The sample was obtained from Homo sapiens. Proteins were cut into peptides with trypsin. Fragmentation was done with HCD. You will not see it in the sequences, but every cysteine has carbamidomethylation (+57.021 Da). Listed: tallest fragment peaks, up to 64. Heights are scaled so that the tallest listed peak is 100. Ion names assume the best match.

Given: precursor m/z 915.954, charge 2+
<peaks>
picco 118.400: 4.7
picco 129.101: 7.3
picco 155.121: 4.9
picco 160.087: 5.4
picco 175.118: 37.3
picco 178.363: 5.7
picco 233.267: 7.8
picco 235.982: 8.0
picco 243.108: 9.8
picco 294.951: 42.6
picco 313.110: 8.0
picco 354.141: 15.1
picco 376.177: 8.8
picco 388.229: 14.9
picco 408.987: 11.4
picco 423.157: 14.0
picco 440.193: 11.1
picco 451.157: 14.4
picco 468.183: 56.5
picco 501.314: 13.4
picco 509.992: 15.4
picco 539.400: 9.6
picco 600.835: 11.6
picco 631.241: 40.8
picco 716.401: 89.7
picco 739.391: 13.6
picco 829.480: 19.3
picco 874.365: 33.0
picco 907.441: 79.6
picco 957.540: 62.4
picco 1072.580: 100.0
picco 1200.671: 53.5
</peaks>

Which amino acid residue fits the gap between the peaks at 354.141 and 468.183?
The gap amounts to 114.042; the matching residue is asparagine (N) at residue mass 114.043.

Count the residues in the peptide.
It has 15 residues.

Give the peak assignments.
175.118 is y1; 388.229 is y3; 501.314 is y4; 716.401 is y6; 829.480 is y7; 957.540 is y8; 1072.580 is y9; 1200.671 is y10; 600.835 is y10^2+; 739.391 is y12^2+; 354.141 is b3; 468.183 is b4; 631.241 is b5; 874.365 is b7; 451.157 is b4-NH3; 907.441 is precursor-NH3^2+; 243.108 is internal-NQ

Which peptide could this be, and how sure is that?
[Gln->pyro-Glu]-QNQNYKDQLSQLNVR
Confidence in the match: 0.99
Competing matches: none close

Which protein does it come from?
Ninein-like protein (NINL, Q9Y2I6), residues 1141 to 1155.

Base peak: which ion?
The peak at m/z 1072.580 belongs to y9, i.e. the last 9 residues (DQLSQLNVR), charge 1+.

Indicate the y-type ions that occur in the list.
y1, y3, y4, y6, y7, y8, y9, y10 and y12.

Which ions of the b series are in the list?
b3, b4, b5 and b7.